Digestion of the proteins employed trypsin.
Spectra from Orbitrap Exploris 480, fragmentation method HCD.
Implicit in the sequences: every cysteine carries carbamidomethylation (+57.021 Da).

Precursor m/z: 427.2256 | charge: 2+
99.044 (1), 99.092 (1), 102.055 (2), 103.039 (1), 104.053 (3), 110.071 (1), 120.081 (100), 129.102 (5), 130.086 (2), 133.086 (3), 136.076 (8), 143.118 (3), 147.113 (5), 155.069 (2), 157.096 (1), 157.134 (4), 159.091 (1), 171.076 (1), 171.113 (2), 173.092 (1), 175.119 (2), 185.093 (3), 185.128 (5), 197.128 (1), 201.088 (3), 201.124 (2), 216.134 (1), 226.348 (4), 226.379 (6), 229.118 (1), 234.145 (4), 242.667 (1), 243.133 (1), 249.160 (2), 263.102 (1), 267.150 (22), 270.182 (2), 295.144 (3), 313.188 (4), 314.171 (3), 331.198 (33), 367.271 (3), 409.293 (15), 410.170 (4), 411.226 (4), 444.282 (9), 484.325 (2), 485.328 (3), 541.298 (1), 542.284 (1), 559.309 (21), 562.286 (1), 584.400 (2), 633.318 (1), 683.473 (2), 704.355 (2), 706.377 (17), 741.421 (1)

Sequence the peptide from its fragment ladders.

The precursor ion at m/z 427.2256 carries charge 2+, so its neutral mass is 852.437 Da.

y ladder, starting at 19.018 for water plus a proton, read from the C-terminus:
y1 147.113: +128.095 = K
y2 234.145: +87.032 = S
y3 331.198: +97.053 = P
y4 444.282: +113.084 = L/I
y5 559.309: +115.027 = D
y6 706.377: +147.068 = F
From the last y ion to the whole peptide (MH+): 147.07 = F

b series (read from the N-terminus; start 1.007, a proton):
b2 295.144: +294.137 = perhaps F + F
b3 410.170: +115.026 = D

The peptide that matches is FFDLPSK, with a calculated mass of 852.438 Da. The steps do not tell L from I, so the letters chosen there are not shown by the ladders.

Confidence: 0.99
Fragment matches: immonium F at 120.081, y1-H2O at 129.102, y1-NH3 at 130.086, y1 at 147.113, internal PS-CO at 157.096, internal PS at 185.093, internal DL-CO at 201.124, y2-H2O at 216.134, internal DL at 229.118, y2 at 234.145, internal FD at 263.102, a2 at 267.150, b2 at 295.144, y3-H2O at 313.188, y3-NH3 at 314.171, y3 at 331.198, b3 at 410.170, y4 at 444.282, y5-H2O at 541.298, y5-NH3 at 542.284, y5 at 559.309, y6 at 706.377